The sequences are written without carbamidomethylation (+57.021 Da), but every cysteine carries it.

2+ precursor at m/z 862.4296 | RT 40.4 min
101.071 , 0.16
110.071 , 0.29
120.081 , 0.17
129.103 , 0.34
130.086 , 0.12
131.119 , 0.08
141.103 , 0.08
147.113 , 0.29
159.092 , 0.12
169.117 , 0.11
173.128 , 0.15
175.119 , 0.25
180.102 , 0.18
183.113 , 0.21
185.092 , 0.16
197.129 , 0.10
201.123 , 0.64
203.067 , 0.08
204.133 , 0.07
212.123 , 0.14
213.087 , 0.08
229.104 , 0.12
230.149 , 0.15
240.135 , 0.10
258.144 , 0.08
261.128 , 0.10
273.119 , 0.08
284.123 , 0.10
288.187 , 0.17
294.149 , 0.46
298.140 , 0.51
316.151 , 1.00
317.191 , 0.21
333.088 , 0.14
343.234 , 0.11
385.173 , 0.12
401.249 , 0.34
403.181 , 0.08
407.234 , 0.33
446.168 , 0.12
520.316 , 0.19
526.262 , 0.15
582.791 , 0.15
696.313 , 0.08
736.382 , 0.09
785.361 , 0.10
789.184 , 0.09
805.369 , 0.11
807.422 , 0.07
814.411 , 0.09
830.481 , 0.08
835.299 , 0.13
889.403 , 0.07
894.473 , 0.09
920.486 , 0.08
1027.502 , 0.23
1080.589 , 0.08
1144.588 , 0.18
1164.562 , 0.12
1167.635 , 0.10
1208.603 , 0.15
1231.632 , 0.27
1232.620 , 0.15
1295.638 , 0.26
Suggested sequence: LSDISGQEM(ox)NLLLM(ox)K
Probability correct: 0.90
Runners-up: nothing close
Molecular formula: C72H126N18O26S2
Monoisotopic mass: 1722.8532 Da
Mass error: -5.0 ppm
Backbone bonds with an ion: 9 of 14
Source protein: Focadhesin (FOCAD, Q5VW36)
Position in protein: 1105-1119
Species: Homo sapiens
Fragment annotation: 147.113 = y1; 294.149 = y2; 407.234 = y3; 520.316 = y4; 894.473 = y7; 1208.603 = y10; 1295.638 = y11; 201.123 = b2; 316.151 = b3; 129.103 = y1-H2O; 130.086 = y1-NH3; 230.149 = y2-CH4SO; 343.234 = y3-CH4SO; 830.481 = y7-CH4SO; 1231.632 = y11-CH4SO; 183.113 = b2-H2O; 298.140 = b3-H2O; 173.128 = a2; 240.135 = int ISG-H2O; 258.144 = int ISG; 273.119 = int SGQ; 403.181 = int SDIS; 101.071 = imm Q

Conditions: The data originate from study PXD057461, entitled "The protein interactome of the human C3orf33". Biological source: Homo sapiens. Recorded for this sample: strain: U2OS; material: cells; genotype: stable expression of 3xFlag-tagged C3orf33; treatment: anti-Flag affinity purification; medium: DMEM high glucose with 10% FBS; extract: anti-Flag bead eluate (3xFlag peptide competition). The protease here was trypsin. Tandem mass spectra were obtained on Q Exactive.